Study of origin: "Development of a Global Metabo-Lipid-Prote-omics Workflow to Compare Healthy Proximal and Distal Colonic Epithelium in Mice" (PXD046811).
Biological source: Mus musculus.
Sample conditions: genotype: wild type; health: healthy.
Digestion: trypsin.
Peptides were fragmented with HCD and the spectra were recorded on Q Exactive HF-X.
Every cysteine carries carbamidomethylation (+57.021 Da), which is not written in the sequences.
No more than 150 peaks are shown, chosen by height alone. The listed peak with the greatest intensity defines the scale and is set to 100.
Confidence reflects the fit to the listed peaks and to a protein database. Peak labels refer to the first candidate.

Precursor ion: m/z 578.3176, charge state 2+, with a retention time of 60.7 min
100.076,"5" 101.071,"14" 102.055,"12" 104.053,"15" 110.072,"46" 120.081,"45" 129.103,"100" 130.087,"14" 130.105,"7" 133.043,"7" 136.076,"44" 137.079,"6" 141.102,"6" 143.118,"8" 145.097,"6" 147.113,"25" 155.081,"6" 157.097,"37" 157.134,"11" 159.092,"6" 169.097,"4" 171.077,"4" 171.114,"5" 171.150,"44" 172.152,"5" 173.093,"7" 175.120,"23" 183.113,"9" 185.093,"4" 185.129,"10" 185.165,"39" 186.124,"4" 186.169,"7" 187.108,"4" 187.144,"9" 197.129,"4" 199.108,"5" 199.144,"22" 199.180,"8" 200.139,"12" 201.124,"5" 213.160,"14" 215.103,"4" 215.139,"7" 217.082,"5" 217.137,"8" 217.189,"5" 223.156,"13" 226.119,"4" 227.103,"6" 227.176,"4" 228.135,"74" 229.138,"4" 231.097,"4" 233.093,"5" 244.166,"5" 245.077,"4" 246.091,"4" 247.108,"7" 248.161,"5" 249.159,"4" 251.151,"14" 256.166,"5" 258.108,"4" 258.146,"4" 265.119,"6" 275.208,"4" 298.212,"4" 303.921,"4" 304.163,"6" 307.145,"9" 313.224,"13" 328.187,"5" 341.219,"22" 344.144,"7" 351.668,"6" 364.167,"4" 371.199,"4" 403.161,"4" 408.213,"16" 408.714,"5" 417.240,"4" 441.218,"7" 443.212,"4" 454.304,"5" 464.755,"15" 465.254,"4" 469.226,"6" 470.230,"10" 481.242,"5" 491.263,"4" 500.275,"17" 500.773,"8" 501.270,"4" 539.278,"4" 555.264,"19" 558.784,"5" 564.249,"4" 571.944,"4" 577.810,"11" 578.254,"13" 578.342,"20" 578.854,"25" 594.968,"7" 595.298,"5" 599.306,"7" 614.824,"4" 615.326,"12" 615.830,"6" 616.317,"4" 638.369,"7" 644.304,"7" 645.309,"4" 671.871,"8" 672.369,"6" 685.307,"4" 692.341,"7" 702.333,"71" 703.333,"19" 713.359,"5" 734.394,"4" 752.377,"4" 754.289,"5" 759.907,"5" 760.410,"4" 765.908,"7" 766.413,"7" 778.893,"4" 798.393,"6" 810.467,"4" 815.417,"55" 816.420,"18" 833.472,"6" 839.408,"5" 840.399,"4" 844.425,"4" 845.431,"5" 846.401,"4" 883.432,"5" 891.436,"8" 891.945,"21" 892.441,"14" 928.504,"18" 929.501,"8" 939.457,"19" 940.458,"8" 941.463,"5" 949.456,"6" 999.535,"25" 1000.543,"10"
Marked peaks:
a(2) 129.103
b(3) 228.135
y(5) 702.333
y(6) 815.417
imm. H 110.072
imm. F 120.081
b(2) 157.097
y(8) 999.535
y(1) 175.120
b(4) 341.219
y(5) M+1 703.333
y(4) 555.264
y(6) M+1 816.420
y(7) 928.504
y(8)²⁺ 500.275
y(6)²⁺ 408.213
y(7)²⁺ 464.755
a(4) 313.224
a(3) 200.139
imm. E 102.055
AL-CO internal 157.134
AL internal 185.129
y(8) M+1 1000.543
LI-CO internal 199.180
y(8)²⁺ M+1 500.773
y(7) M+1 929.501
VA-CO internal 143.118
a(2) M+1 130.105
y(3) 441.218
y(2) 304.163
y(5)²⁺ 351.668
y(6)-NH3 798.393
y(6)²⁺ M+1 408.714
b(5) 454.304
VA internal 171.114
y(8)²⁺ M+2 501.270
y(5)-NH3 685.307
b(3) M+1 229.138
LI internal 227.176
y(7)²⁺ M+1 465.254
ALI internal 298.212
b(9)²⁺ 491.263
Call: GVALIFNHER
ID confidence: firm
Lower-ranked matches: none
Chemical formula: C52H82N16O14
Precursor mass error: +0.9 ppm
Taxon: Mus musculus
Another precursor seems to contribute: VGVVDEVVPEDQVHSK [z=3] - y(1) 147.113, b(3) 256.166, b(6) 599.306, y(6) 713.359, y(8) 939.457